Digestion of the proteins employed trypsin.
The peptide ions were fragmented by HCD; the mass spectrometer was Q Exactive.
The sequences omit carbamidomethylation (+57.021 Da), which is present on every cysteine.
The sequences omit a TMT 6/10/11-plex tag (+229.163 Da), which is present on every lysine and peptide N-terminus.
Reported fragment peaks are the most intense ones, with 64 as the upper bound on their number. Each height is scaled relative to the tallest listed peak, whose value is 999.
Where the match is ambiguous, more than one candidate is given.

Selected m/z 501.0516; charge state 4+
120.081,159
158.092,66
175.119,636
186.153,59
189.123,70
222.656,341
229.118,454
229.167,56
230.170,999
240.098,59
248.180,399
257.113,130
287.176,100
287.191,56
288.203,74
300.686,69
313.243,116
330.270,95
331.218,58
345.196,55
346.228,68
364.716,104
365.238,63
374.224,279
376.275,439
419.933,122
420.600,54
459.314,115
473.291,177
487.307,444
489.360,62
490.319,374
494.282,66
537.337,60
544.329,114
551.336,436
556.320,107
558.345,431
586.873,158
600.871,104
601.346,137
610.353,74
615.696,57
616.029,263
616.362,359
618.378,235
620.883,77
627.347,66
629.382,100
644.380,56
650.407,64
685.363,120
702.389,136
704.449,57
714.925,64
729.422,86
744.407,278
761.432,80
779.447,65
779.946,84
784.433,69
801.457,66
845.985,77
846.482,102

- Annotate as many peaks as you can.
  175.12 is y1 +R, 331.22 is y2 +R, 222.66 is y3^2 +I, 287.18 is y4^2 +E, 702.39 is y5 +E, 801.46 is y6 +V, 419.93 is y8^3 +KV, 287.19 is b1 +G, 374.22 is b2 +S, 487.31 is b3 +L, 558.35 is b4 +A, 629.38 is b5 +A, 744.41 is b6 +D, 551.34 is b7^2 +K, 600.87 is b8^2 +V, 650.41 is b9^2 +V, 714.93 is b10^2 +E, 779.45 is b11^2 +E, 158.09 is y1-NH3, 556.32 is y4-NH3, 685.36 is y5-NH3, 784.43 is y6-NH3, 620.88 is y8-NH3^2, 346.23 is a2, 459.31 is a3, 229.12 is internal VE, 473.29 is internal DK, 544.33 is internal ADK, 230.17 is whole tag, 779.95 is b11^2 M+1

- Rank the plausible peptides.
  GSLAADKVVEEIRR
Match confidence: almost certain

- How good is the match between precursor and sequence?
  The error is -0.6 ppm relative to the theoretical m/z of 501.0519.